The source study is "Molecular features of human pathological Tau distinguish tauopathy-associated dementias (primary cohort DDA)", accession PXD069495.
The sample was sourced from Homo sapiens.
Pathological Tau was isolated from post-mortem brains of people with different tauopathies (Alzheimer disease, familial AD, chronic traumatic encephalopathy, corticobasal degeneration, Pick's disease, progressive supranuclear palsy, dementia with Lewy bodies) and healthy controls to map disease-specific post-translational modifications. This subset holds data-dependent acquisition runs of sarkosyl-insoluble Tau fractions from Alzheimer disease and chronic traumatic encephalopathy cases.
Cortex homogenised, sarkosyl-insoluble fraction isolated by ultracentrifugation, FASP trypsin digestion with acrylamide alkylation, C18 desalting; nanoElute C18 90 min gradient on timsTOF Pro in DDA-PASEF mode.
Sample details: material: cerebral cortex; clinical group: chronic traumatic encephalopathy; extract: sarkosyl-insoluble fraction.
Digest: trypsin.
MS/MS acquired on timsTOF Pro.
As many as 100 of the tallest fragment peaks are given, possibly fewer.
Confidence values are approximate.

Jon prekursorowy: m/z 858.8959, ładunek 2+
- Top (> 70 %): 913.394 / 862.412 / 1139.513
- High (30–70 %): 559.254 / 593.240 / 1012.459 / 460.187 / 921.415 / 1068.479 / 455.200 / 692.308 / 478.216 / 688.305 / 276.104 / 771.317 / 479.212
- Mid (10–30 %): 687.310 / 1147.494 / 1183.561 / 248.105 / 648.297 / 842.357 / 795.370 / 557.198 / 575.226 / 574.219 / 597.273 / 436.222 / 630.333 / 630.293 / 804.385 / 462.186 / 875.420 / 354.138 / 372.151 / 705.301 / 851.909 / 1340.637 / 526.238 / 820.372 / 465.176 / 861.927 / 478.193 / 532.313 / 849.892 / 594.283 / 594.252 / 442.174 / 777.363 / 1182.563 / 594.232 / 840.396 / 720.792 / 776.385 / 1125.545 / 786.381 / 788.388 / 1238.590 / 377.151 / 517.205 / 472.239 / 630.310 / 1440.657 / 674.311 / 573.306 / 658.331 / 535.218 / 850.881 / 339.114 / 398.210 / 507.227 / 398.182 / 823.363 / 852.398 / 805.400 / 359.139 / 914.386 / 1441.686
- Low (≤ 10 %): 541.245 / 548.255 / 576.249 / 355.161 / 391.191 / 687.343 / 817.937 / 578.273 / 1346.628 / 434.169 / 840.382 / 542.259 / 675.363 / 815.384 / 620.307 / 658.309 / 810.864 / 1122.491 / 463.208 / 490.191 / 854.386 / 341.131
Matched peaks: 354.14 is b4-H2O, 372.15 is b4, 398.18 is y4, 455.20 is y5, 517.21 is b5-H2O, 526.24 is y6, 535.22 is b5, 574.22 is b6-H2O, 597.27 is y7, 687.31 is b7-H2O, 771.32 is y8, 786.38 is b8-H2O, 804.39 is b8, 842.36 is y9, 849.89 is prec-H2O^2, 875.42 is b9, 913.39 is y10, 1012.46 is y11, 1125.55 is y12, 1182.56 is y13
Possible sequences:
1. EGGQYGLVAAC[+71.0371]AAGGQGH (99%)
Modified residues: propionamide on C11
Formula: C71H109N23O25S
Calculated monoisotopic mass: 1715.7686 Da
Error: +5.1 ppm
Matched intensity: 25%
Bond coverage: 11 of 17
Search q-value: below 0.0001
From protein: Trifunctional enzyme subunit beta, mitochondrial (HADHB, P55084)
Position in protein: 448-465
Measured neutral mass: 1715.777 Da
Specificity: one end was not made by the enzyme
Stretches of unproven order: E1-Q4, G15-H18